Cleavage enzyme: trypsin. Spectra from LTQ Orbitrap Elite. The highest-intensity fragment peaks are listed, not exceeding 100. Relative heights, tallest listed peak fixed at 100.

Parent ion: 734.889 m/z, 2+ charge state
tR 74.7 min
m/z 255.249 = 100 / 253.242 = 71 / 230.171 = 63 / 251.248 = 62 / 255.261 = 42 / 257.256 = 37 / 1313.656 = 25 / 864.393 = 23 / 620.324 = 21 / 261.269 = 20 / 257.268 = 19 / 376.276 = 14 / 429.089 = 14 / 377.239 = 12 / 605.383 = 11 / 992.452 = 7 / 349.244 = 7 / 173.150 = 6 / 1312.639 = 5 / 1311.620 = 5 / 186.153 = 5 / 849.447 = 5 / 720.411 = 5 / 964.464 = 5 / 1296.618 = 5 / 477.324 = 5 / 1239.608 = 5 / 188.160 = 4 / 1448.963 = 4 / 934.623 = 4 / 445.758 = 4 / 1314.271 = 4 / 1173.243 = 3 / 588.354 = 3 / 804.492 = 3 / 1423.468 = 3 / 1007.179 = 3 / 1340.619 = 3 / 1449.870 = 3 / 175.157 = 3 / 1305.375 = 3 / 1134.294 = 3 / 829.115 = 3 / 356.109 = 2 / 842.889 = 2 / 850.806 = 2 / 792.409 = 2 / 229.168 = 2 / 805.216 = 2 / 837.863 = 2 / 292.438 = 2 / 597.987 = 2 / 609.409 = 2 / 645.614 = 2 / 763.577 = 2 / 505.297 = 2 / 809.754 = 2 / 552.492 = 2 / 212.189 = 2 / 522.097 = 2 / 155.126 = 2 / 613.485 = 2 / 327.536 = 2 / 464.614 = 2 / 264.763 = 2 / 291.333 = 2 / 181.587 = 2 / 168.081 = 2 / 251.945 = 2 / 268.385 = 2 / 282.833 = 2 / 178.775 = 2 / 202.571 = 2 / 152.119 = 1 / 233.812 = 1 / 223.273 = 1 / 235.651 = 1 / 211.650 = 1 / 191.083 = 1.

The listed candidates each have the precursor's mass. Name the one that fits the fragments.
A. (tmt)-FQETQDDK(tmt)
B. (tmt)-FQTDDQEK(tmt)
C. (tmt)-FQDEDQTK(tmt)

(tmt)-FQDEDQTK(tmt), labeled C. Tally of matched b and y ions: 4 for A, 4 for B and 10 for C.

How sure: very high
Assignments: y1 (376.276) | y2 (477.324) | y3 (605.383) | y4 (720.411) | y5 (849.447) | b1 (377.239) | b2 (505.297) | b3 (620.324) | b5 (864.393) | b6 (992.452) | y3-NH3 (588.354) | a1 (349.244) | a6 (964.464) | tag ion (230.171)